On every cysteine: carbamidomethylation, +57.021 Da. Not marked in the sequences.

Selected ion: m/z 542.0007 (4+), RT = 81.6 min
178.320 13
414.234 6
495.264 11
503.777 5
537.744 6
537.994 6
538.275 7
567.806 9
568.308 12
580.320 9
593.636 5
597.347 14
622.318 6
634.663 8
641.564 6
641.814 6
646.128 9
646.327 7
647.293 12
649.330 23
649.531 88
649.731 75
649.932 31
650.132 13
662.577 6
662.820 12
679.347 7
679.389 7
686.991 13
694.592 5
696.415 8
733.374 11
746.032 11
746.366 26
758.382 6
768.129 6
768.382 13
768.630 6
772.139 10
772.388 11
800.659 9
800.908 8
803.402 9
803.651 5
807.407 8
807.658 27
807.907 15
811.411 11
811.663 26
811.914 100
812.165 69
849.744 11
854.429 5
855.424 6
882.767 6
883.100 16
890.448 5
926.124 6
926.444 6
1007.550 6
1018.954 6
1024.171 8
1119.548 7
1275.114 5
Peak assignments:
precursor-NH3^4+ 537.744
precursor-NH3^4+ M+1 537.994
y11^2+ 647.293
y6 758.382
z7+H 890.448
z16^2+ 926.444
Leading candidate: CHYLANIDGSEFHELTMK (60%) or something else (40%)
Precursor neutral mass: 2163.974 Da

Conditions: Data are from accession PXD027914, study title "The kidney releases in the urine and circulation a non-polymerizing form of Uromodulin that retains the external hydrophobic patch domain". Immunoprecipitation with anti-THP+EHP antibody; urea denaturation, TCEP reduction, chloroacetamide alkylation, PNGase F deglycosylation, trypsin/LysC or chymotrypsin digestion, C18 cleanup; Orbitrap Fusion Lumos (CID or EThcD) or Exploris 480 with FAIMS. Sample conditions: organism: Homo sapiens; method: Orbitrap Fusion Lumos, trypsin digest, EThcD. Proteolysis was carried out with trypsin. Fragmentation mode: EThcD.